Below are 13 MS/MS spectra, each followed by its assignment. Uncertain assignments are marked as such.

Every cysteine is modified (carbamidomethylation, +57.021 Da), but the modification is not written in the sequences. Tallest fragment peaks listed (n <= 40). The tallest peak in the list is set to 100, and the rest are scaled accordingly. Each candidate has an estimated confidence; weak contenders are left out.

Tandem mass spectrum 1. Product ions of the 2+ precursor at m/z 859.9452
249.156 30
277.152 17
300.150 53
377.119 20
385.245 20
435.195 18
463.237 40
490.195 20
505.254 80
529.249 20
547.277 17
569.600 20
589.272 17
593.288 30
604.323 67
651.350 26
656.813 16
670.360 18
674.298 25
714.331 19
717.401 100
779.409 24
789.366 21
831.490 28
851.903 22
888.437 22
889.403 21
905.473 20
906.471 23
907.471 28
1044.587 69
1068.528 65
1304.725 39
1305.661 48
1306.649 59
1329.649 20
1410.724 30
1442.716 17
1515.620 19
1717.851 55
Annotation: {"y5": 593.288, "y8 +QAI": 905.473, "y9 +Y": 1068.528, "y11 +NF": 1329.649, "y12 +I": 1442.716, "b2 +YL": 277.152, "b5 +INF": 651.350, "y8-NH3": 888.437, "y11-NH3++": 656.813, "a2": 249.156}
Peptide: YLINFYQAIETTSR
Conf.: fairly confident
Could also be: none close
Explained intensity: 20%
Cleavages seen: 5 of 13
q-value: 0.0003
Neutral mass: 1717.876 Da

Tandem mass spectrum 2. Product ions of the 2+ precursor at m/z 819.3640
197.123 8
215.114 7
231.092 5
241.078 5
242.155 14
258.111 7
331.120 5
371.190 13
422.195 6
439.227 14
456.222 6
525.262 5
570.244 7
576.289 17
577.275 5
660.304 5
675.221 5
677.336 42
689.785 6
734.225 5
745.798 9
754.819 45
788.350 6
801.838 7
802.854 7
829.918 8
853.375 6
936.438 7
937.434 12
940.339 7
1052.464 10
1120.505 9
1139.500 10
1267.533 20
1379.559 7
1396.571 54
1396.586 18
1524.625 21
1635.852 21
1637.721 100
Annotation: {"y3 +YTR": 439.227, "y4 +H": 576.289, "y5 +T": 677.336, "y7 +CV": 936.438, "y10 +ESD": 1267.533, "y11 +E": 1396.586, "y12 +Q": 1524.625, "b3 +LQE": 371.190, "y3-NH3": 422.195, "y5-NH3": 660.304, "y9-H2O": 1120.505, "y11-NH3": 1379.559, "y11-H2O++": 689.785, "b5-NH3": 570.244, "precursor": 1637.721}
Peptide: LQEESDCVTHYTR
Conf.: confident
Could also be: none close
Explained intensity: 51%
Cleavages seen: 7 of 12
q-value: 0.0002
Neutral mass: 1636.713 Da

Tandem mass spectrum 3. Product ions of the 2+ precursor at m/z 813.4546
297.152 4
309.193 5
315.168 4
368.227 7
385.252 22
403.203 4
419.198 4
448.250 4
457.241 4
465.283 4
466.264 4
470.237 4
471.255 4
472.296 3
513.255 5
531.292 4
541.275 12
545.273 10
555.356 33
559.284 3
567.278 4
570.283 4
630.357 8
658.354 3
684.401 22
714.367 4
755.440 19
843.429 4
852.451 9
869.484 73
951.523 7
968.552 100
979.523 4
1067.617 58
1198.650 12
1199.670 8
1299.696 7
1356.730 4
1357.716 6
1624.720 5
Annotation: {"y3 +PIR": 385.252, "y5 +GI": 555.356, "y6 +E": 684.401, "y7 +A": 755.440, "y8 +N": 869.484, "y9 +V": 968.552, "y10 +V": 1067.617, "y11 +M": 1198.650, "y12 +T": 1299.696, "y13 +G": 1356.730, "b6": 559.284, "b7 +V": 658.354, "y3-NH3": 368.227, "y8-NH3": 852.451, "y9-NH3": 951.523, "b4-H2O": 309.193, "b6-H2O": 541.275, "a6": 531.292, "a7": 630.357}
Peptide: GVIGTMVVNAEGIPIR
Conf.: confident
Could also be: none close
Explained intensity: 81%
Cleavages seen: 10 of 15
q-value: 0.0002
Neutral mass: 1624.895 Da

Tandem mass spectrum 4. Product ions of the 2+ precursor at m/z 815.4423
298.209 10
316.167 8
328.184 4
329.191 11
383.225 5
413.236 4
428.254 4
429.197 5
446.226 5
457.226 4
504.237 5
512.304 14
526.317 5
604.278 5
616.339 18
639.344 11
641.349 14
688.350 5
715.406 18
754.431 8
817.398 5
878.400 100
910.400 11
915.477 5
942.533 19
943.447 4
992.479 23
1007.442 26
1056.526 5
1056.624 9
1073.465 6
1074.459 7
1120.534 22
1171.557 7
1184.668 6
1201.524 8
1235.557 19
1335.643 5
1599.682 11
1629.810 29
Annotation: {"y3 +PGR": 329.191, "y4 +V": 428.254, "y6 +TS": 616.339, "y7 +V": 715.406, "y9 +QV": 942.533, "y11 +EL": 1184.668, "b5": 446.226, "b7 +EL": 688.350, "b9 +QV": 915.477}
Peptide: TSSGLELQVVTSVPGR
Conf.: fairly confident
Could also be: none close
Explained intensity: 18%
Cleavages seen: 6 of 15
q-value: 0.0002
Neutral mass: 1628.870 Da

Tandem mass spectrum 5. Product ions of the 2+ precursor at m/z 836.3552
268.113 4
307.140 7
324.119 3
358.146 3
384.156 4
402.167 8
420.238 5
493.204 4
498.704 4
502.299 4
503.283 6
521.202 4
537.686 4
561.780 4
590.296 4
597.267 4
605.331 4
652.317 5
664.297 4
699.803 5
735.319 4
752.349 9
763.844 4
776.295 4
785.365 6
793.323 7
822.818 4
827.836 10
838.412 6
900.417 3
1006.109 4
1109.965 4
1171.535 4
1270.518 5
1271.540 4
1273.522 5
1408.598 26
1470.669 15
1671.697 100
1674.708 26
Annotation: {"y2 +CK": 307.140, "y6": 752.349, "y10": 1270.518, "y6-NH3": 735.319, "precursor-NH3++": 827.836, "precursor": 1671.697}
Peptide: TYHPNCFACTICK
Conf.: fairly confident
Could also be: none close
Explained intensity: 40%
Cleavages seen: 3 of 12
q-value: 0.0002
Neutral mass: 1670.696 Da

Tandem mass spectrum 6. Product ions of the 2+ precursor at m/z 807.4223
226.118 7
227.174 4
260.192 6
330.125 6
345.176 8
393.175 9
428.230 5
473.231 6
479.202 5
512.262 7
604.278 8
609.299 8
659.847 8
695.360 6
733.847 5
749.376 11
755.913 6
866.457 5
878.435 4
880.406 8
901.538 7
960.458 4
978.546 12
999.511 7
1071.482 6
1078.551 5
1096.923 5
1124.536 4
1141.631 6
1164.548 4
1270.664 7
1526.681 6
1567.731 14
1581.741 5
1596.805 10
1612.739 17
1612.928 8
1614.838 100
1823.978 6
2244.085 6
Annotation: {"y2 +LK": 260.192, "y8": 978.546, "b3 +DKT": 345.176, "b4 +Q": 473.231, "b6 +YI": 749.376, "b9 +FNN": 1124.536, "b2-H2O": 226.118, "b7-H2O": 878.435}
Peptide: DKTQYIFNNMVLK
Conf.: confident
Could also be: none close
Explained intensity: 16%
Cleavages seen: 6 of 12
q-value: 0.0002
Neutral mass: 1612.830 Da

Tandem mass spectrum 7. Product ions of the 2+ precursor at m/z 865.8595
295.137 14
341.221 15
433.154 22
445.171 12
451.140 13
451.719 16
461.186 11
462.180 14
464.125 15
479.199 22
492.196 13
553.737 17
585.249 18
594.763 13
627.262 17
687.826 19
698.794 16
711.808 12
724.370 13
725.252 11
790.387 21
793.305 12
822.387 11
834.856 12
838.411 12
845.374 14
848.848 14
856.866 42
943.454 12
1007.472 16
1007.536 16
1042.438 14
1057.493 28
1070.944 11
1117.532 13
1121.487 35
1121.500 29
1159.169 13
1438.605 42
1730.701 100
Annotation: {"y7": 790.387, "y10 +DSE": 1121.487, "y12 +WM": 1438.605, "b5": 725.252, "y10-CH4SO": 1057.493, "b3-H2O": 461.186, "precursor": 1730.701, "internal WMD": 433.154}
Peptide: EYWMDSEGEM[Oxidation]KPGR
Conf.: fairly confident
Could also be: none close
Explained intensity: 35%
Cleavages seen: 4 of 13
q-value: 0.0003
Neutral mass: 1729.704 Da

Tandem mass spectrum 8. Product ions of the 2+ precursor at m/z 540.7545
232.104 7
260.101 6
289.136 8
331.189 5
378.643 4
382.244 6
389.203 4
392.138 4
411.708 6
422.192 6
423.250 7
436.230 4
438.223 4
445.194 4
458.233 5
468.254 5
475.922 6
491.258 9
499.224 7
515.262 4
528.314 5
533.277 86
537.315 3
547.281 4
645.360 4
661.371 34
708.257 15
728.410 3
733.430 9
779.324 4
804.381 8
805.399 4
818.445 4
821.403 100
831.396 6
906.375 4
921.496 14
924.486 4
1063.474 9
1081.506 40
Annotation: {"y3 +NFR": 436.230, "y4 +P": 533.277, "y5 +K": 661.371, "y5++": 331.189, "y6 +C": 821.403, "b2 +CV": 260.101, "b7": 906.375, "y6-NH3": 804.381, "a3": 392.138}
Peptide: CVCKPNFR
Conf.: fairly confident
Could also be: none close
Explained intensity: 53%
Cleavages seen: 5 of 7
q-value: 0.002
Neutral mass: 1079.494 Da

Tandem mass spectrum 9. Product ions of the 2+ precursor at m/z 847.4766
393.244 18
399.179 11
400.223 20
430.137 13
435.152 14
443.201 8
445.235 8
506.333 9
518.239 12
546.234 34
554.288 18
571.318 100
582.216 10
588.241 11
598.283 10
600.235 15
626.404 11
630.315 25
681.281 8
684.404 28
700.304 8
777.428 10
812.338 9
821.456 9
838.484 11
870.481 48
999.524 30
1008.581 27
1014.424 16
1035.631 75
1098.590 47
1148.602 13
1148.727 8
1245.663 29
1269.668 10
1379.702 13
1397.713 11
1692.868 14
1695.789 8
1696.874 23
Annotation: {"y3 +PQR": 400.223, "y5 +IL": 626.404, "y9": 1035.631, "y10 +I": 1148.727, "b5": 546.234, "precursor-H2O++": 838.484}
Peptide: SESLEIPVNVILPQR
Conf.: fairly confident
Could also be: none close
Explained intensity: 20%
Cleavages seen: 4 of 14
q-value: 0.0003
Neutral mass: 1692.939 Da

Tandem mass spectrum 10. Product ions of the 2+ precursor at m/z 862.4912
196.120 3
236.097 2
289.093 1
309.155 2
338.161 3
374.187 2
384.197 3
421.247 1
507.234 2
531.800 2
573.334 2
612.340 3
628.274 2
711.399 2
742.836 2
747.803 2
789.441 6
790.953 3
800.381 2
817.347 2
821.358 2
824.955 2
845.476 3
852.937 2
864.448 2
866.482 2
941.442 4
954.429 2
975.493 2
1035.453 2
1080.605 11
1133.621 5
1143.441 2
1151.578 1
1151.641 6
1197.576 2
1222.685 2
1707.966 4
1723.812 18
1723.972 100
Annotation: {"y5": 573.334, "b7": 866.482, "b9 +IT": 1080.605, "b10 +A": 1151.641, "b11 +A": 1222.685, "b14++ +QNL": 789.441, "y8-NH3++": 421.247, "b9-H2O++": 531.800, "b10-H2O": 1133.621, "precursor": 1723.972}
Peptide: RPQLEELITAAQNLK
Conf.: fairly confident
Could also be: none close
Explained intensity: 63%
Cleavages seen: 5 of 14
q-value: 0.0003
Neutral mass: 1722.968 Da

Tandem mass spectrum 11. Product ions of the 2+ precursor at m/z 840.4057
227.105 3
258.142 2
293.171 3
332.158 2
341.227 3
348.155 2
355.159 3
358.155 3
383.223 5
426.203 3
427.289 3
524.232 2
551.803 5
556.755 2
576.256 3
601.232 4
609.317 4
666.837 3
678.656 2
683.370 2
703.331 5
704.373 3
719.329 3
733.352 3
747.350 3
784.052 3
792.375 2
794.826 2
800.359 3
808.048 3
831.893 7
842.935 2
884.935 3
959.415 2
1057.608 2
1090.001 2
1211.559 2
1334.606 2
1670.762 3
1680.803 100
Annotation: {"y6": 704.373, "y9++ +RIE": 551.803, "y10++ +D": 609.317, "y11++ +D": 666.837, "b3 +FAE": 348.155, "b11": 1334.606, "b12++ +A": 703.331, "y2-NH3": 258.142, "b8-NH3": 959.415, "precursor-NH3++": 831.893}
Peptide: FAEDDRIELMNAQK
Conf.: fairly confident
Could also be: none close
Explained intensity: 16%
Cleavages seen: 6 of 13
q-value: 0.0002
Neutral mass: 1678.797 Da

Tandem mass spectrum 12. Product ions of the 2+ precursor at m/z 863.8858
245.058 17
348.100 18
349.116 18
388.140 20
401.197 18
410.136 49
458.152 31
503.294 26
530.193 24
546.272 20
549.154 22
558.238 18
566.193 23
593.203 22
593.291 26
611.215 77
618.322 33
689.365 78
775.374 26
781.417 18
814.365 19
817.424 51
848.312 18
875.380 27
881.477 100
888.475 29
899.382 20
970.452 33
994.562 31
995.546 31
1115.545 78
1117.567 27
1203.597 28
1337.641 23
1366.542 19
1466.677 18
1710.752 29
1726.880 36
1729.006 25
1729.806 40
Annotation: no assignments
Peptide: unassigned
Neutral mass: 1725.757 Da

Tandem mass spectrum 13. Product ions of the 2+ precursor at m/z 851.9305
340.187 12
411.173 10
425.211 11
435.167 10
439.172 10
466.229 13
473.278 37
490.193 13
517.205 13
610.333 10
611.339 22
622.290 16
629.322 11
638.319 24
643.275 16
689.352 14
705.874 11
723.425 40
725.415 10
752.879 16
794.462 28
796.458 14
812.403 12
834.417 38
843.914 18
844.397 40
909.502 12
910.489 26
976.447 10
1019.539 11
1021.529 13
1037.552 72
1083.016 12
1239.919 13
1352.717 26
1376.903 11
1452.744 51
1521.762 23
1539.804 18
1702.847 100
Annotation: no assignments
Peptide: no confident match
Neutral mass: 1701.846 Da

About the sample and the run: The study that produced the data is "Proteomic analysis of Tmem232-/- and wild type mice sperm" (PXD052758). The sample material stems from Mus musculus. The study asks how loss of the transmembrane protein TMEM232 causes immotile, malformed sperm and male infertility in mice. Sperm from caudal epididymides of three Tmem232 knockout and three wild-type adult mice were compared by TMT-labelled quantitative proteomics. Digestion: trypsin. The mass spectrometer was timsTOF Pro. Where isotope peaks gave a fragment's charge, it was converted to its singly charged m/z.